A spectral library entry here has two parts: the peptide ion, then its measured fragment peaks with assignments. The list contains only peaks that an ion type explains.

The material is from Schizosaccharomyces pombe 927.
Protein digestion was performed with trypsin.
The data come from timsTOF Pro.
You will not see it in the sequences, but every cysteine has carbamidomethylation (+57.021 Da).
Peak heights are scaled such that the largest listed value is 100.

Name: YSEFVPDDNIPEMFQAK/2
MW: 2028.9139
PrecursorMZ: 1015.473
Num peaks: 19
233.093 24 b2-H2O
352.153 15 a3
362.134 78 b3-H2O
380.150 24 b3
493.275 16 y4
499.218 23 a4
509.204 13 b4-H2O
527.214 77 b4
555.237 18 internal PDDNI
598.289 28 a5
608.274 31 b5-H2O
624.317 17 y5
626.284 32 b5
752.352 8 y13 2+
850.406 68 y7
963.494 10 y8
1067.416 7 b9
1077.540 2 y9
1404.641 100 y12
Confidence: almost certain, 99%

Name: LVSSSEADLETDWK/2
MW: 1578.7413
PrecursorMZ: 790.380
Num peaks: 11
333.193 36 y2
456.238 37 b5-H2O
531.255 20 y4-H2O
549.268 100 y4
678.316 45 y5
684.295 18 y12 2+
902.455 42 b9
906.425 86 y7
977.459 90 y8
1193.535 60 y10
1367.611 37 y12
Confidence: almost certain, 99%